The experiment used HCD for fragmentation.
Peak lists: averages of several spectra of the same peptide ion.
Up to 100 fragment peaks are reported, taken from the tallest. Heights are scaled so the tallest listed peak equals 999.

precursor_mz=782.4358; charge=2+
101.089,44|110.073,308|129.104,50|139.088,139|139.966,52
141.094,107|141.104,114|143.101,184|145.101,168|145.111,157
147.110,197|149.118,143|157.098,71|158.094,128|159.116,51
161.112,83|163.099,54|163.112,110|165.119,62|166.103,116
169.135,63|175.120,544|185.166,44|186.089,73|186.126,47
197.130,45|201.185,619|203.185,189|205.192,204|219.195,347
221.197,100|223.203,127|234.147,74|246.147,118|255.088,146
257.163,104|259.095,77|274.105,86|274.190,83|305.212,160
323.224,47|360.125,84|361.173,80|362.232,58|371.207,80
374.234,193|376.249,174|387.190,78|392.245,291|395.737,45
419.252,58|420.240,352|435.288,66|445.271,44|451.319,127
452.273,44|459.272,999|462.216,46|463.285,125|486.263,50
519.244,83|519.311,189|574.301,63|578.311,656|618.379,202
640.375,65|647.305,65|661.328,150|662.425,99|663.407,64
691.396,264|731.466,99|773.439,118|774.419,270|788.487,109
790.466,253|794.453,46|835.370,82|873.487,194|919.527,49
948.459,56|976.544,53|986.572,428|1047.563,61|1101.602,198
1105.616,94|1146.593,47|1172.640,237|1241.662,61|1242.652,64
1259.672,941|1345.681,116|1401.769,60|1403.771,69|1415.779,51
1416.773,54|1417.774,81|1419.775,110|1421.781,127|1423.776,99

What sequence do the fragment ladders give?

With a charge of 2+, the precursor at m/z 782.4358 amounts to 1562.857 Da as a neutral molecule.

y ladder, starting at 19.018 for water plus a proton, read from the C-terminus:
y1 175.120: +156.102 = R
y2 274.190: +99.070 = V
y4 459.272: +185.082 = a mass that would fit A + N, or G + Q
y5 574.301: +115.029 = D
y6 661.328: +87.027 = S
y7 774.419: +113.091 = L/I
y8 873.487: +99.068 = V
y9 986.572: +113.085 = L/I
y10 1101.602: +115.030 = D
y11 1172.640: +71.038 = A
Subtracting the last y ion from MH+: 391.22 = S with the terminal +304.21

Reading the b ions from the N-terminus, with a proton (1.007) as the start:
b1 392.245: +391.238 = S with the terminal +304.21
b2 463.285: +71.040 = A
b3 578.311: +115.026 = D
b4 691.396: +113.085 = L/I
b5 790.466: +99.070 = V
b? 1105.616: +315.150 = a stretch of undetermined residues

What the steps support is [+304.2054]-SADLVLSD<gap 185.082>VR; they leave the rest open. I and L are not distinguished.

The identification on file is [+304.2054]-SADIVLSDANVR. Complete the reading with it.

The gap of 185.082 is AN, calculated 185.080.
Total: 1562.857 Da calculated, 1562.857 Da from the precursor.

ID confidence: 0.99
Peak identities:
158.09 → y(1)-NH3
175.12 → y(1)
257.16 → y(2)-NH3
274.11 → internal SDA
274.19 → y(2)
305.21 → tag ion
371.21 → y(3)-NH3
387.19 → internal LSDA
392.25 → b(1)
435.29 → a(2)
445.27 → b(2)-H2O
459.27 → y(4)
463.29 → b(2)
574.30 → y(5)
578.31 → b(3)
661.33 → y(6)
663.41 → a(4)
691.40 → b(4)
773.44 → p-H2O^2
774.42 → y(7)
790.47 → b(5)
873.49 → y(8)
986.57 → y(9)
1101.60 → y(10)
1105.62 → b(8)
1172.64 → y(11)